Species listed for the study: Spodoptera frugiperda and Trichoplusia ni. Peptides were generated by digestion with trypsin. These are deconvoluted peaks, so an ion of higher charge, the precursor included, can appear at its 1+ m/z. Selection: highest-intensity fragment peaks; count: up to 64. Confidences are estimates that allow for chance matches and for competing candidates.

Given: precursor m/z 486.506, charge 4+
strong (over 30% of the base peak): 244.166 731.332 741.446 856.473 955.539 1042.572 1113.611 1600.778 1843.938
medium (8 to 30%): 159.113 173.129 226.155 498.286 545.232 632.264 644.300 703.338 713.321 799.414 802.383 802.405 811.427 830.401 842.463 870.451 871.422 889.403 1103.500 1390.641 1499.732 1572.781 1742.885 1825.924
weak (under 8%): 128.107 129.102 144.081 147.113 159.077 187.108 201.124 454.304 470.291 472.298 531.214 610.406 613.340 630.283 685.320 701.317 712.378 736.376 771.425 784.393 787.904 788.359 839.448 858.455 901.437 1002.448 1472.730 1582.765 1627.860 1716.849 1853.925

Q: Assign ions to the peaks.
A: 129.102 y1-H2O, 147.113 y1, 159.077 internal AS, 159.113 internal SV-CO, 173.129 a2, 187.108 internal SV, 201.124 b2, 226.155 y2-H2O, 244.166 y2, 454.304 y4, 498.286 internal MRPL, 610.406 y5, 644.300 b6, 703.338 a7, 713.321 b7-H2O, 731.332 b7, 741.446 y6, 802.405 a8, 830.401 b8, 839.448 y7-NH3, 856.473 y7, 901.437 b9, 955.539 y8, 1042.572 y9, 1113.611 y10, 1627.860 y15, 1742.885 y16, 1825.924 y17-H2O, 1843.938 y17

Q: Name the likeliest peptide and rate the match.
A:
* VTDRGDSVASVDMRPLPK (0.99)

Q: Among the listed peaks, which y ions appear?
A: y1, y2, y4, y5, y6, y7, y8, y9, y10, y15, y16 and y17.

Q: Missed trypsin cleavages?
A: Missed cleavage count: 1; located after R4.